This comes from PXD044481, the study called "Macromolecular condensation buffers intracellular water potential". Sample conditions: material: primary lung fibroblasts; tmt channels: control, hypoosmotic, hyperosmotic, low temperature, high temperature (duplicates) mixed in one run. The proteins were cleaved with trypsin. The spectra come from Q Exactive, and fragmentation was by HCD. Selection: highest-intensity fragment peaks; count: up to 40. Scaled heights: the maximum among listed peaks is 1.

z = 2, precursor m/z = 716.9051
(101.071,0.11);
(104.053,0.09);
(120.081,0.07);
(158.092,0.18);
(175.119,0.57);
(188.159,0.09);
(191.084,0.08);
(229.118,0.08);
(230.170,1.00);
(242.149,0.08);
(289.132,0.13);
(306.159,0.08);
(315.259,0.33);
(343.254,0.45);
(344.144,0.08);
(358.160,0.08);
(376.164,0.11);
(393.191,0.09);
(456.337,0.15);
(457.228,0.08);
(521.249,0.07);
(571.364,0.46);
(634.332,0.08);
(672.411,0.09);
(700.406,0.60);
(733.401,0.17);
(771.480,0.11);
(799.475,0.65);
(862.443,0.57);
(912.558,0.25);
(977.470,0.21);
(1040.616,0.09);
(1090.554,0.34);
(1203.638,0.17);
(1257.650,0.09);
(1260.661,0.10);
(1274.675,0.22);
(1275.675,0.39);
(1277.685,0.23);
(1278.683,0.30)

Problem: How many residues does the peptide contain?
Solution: The peptide is 10 residues long.

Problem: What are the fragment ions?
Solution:
101.071,imm Q
104.053,imm M
158.092,y1-17
175.119,y1
229.118,int LD
230.170,intact tag
242.149,int IQ
289.132,y2-17
306.159,y2
315.259,a1
343.254,b1
344.144,int DEV
358.160,int LDE
376.164,y3-17
393.191,y3
456.337,b2
457.228,int LDEV
521.249,y4
571.364,b3
634.332,y5
672.411,a4
700.406,b4
733.401,y6
771.480,a5
799.475,b5
862.443,y7
912.558,b6
977.470,y8
1040.616,b7
1090.554,y9

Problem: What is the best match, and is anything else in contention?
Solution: (+229.16)-LLDEVIQSMR (almost certain)

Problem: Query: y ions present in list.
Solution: y1, y2, y3, y4, y5, y6, y7, y8 and y9.

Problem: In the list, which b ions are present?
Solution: b1, b2, b3, b4, b5, b6 and b7.

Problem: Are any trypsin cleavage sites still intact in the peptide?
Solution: The peptide contains none.

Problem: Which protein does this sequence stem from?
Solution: Exosome complex component RRP43 (Exosc8, Q9D753), residues 265 to 274.